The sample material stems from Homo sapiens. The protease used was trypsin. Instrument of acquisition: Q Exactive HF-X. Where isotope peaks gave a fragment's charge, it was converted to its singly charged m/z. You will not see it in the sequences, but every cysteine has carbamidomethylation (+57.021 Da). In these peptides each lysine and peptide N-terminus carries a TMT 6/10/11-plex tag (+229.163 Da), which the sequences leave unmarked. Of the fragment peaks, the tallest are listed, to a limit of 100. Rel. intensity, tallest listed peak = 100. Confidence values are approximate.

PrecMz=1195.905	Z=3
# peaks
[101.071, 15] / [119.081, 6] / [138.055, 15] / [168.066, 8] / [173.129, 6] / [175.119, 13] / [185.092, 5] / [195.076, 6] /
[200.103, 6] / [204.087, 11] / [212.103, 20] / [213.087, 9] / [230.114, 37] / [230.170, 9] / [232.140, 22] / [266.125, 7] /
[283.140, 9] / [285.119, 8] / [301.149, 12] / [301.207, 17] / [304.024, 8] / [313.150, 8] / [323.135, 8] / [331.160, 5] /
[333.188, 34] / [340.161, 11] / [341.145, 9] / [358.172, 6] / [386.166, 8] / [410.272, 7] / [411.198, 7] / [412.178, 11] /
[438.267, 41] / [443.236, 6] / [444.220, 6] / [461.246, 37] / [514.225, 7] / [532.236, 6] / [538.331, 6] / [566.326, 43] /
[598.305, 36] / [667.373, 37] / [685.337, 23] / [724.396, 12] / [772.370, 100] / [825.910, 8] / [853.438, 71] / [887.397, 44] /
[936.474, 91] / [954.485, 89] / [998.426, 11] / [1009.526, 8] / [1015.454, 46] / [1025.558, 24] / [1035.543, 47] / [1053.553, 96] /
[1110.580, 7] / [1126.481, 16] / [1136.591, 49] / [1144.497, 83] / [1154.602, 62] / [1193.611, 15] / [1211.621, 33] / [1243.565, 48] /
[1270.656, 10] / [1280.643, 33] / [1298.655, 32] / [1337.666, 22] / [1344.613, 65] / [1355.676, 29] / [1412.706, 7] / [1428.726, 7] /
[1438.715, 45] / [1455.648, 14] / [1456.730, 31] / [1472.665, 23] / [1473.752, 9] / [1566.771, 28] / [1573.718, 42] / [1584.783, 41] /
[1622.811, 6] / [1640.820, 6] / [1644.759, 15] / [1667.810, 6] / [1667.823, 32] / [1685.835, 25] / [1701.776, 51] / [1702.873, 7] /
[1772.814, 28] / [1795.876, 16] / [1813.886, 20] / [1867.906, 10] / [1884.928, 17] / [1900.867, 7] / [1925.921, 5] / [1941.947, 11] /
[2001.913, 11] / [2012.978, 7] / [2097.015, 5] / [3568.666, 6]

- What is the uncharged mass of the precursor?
  Using (m/z − 1.00728) × 3, the mass is 3584.693 Da.

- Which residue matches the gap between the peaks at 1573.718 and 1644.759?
  Delta = 71.041; match: alanine (A) (residue mass 71.037).

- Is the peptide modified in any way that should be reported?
  No.

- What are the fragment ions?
  y1 = 175.119; y2 = 232.140; y3 = 333.188; y4 = 461.246; y5 = 598.305; y6 = 685.337; y7 = 772.370; y8 = 887.397; y9 = 1015.454; y10 = 1144.497; y11 = 1243.565; y12 = 1344.613; y13 = 1472.665; y14 = 1573.718; y15 = 1644.759; y16 = 1701.776; y17 = 1772.814; y18 = 1900.867; y19 = 2001.913; b1 = 301.207; b2 = 438.267; b3 = 566.326; b4 = 667.373; b5 = 724.396; b6 = 853.438; b7 = 954.485; b8 = 1053.553; b9 = 1154.602; b10 = 1211.621; b11 = 1298.655; b12 = 1355.676; b13 = 1456.730; b14 = 1584.783; b15 = 1685.835; b16 = 1813.886; b17 = 1884.928; b18 = 1941.947; b19 = 2012.978; y4-H2O = 443.236; y4-NH3 = 444.220; y9-NH3 = 998.426; y10-H2O = 1126.481; y13-NH3 = 1455.648; b7-H2O = 936.474; b8-H2O = 1035.543; b9-H2O = 1136.591; b10-H2O = 1193.611; b11-H2O = 1280.643; b12-H2O = 1337.666; b13-H2O = 1438.715; b14-H2O = 1566.771; b15-H2O = 1667.823; b16-H2O = 1795.876; b17-NH3 = 1867.906; b20-NH3 = 2097.015; a2 = 410.272; a3 = 538.331; a8 = 1025.558; a11 = 1270.656; a13 = 1428.726; internal QA = 200.103; internal QT-H2O = 212.103; internal QT = 230.114; internal HQ = 266.125; internal TQA-H2O = 283.140; internal TQA = 301.149; internal TQT-H2O = 313.150; internal TQT = 331.160; internal QTQ-H2O = 340.161; internal QTQ = 358.172; imm(Q) = 101.071; cleaved tag = 230.170

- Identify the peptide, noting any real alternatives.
  AHQTGETVTGSGTQTQAGATQTVEQDSSHQTGR (0.99)